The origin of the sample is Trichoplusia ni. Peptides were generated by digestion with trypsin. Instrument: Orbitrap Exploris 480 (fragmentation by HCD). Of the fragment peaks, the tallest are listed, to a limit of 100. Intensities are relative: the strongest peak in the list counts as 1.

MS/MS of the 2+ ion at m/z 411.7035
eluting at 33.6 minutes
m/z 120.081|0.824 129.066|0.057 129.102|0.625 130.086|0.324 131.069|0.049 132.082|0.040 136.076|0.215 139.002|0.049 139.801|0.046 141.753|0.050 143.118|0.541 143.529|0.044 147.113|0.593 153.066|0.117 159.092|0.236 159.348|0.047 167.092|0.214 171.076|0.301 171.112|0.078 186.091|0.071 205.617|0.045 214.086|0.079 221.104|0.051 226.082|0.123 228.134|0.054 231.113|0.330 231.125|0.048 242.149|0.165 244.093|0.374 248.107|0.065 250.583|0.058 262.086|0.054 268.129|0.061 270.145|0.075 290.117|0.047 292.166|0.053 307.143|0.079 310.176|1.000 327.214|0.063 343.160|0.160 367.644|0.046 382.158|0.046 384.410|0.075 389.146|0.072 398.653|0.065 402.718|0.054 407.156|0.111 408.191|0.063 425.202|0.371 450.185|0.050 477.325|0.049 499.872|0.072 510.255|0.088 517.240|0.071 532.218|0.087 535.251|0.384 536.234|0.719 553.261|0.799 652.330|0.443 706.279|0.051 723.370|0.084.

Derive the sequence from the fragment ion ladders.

Precursor neutral mass is 821.392 Da (m/z 411.7035, charge state 2+).

y series, read from the C-terminus, beginning at water plus a proton (19.018):
y1 147.113: +128.095 = K
y2 310.176: +163.063 = Y
y3 425.202: +115.026 = D
y4 553.261: +128.059 = Q
y5 652.330: +99.069 = V
y6 723.370: +71.040 = A
Subtract the last y ion from the whole peptide (MH+): 99.03 = G with the terminal +42.01

The b series goes from the N-terminus, and its starting value is a proton (1.007):
b? 171.076: +170.069 = a gap that this step does not resolve
b? 270.145: +99.069 = V

So the match is [Acetyl]-GAVQDYK, and its mass works out to 821.392 Da.

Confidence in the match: high
Peak annotations: 147.113 -> y1, 310.176 -> y2, 425.202 -> y3, 553.261 -> y4, 652.330 -> y5, 723.370 -> y6, 171.076 -> b2, 270.145 -> b3, 129.102 -> y1-18, 130.086 -> y1-17, 292.166 -> y2-18, 535.251 -> y4-18, 536.234 -> y4-17, 268.129 -> y4-18(2+), 153.066 -> b2-18, 242.149 -> a3, 143.118 -> internal AV-28, 171.112 -> internal AV, 228.134 -> internal VQ, 244.093 -> internal QD, 343.160 -> internal VQD, 407.156 -> internal QDY, 136.076 -> Imm-Y